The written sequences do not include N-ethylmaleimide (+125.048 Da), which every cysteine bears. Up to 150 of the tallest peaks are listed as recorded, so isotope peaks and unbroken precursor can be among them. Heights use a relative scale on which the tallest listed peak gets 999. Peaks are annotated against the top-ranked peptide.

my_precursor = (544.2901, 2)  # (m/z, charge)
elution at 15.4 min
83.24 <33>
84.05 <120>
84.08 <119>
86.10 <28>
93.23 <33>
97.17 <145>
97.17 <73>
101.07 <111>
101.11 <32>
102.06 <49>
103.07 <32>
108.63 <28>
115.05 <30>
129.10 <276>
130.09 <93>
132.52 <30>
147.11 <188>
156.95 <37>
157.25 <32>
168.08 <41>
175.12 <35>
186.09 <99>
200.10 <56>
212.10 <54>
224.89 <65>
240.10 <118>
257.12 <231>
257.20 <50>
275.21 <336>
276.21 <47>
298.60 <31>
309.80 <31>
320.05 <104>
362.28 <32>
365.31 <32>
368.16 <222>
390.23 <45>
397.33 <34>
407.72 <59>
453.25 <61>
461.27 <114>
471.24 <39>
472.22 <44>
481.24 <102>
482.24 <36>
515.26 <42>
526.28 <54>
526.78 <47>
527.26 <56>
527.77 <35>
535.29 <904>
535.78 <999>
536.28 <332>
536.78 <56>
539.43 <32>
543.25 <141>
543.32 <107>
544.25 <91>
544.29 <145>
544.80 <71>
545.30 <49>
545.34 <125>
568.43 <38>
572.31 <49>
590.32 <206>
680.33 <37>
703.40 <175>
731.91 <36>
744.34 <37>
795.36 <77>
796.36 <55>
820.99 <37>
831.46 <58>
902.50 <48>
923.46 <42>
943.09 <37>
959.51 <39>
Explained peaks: 147.11 [y1] | 275.21 [y2] | 390.23 [y3] | 461.27 [y4] | 590.32 [y5] | 703.40 [y6] | 831.46 [y7] | 902.50 [y8] | 959.51 [y9] | 186.09 [b2] | 257.12 [b3] | 471.24 [b9^2+] | 129.10 [y1-H2O] | 130.09 [y1-NH3] | 257.20 [y2-H2O] | 572.31 [y5-H2O] | 407.72 [y7-NH3^2+] | 168.08 [b2-H2O] | 240.10 [b3-NH3] | 368.16 [b4-NH3] | 481.24 [b5-NH3] | 680.33 [b7-H2O] | 795.36 [b8-H2O] | 923.46 [b9-H2O] | 101.07 [a1] | 535.29 [parent-H2O^2+] | 535.78 [parent-NH3^2+] | 544.29 [parent^2+] | 200.10 [int. AQ] | 84.05 [imm. E-H2O] | 84.08 [imm. K-NH3] | 86.10 [imm. L/I] | 101.11 [imm. K] | 102.06 [imm. E] | 276.21 [y2 13C] | 482.24 [b5-NH3 13C] | 536.28 [parent-NH3^2+ 13C] | 536.78 [parent-NH3^2+ 13C2] | 796.36 [b8-H2O 13C]
Top candidate: QGAQIEADKK
Chance of being right: 99%
Modifications: none
Calculated mass: 1086.5669 Da
Precursor mass error: -1.2 ppm
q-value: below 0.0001
Observed mass: 1086.566 Da

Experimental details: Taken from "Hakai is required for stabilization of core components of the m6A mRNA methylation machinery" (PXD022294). This sample is of Drosophila melanogaster origin. The digesting enzyme was trypsin. Tandem mass spectra were obtained on Q Exactive Plus by means of HCD fragmentation.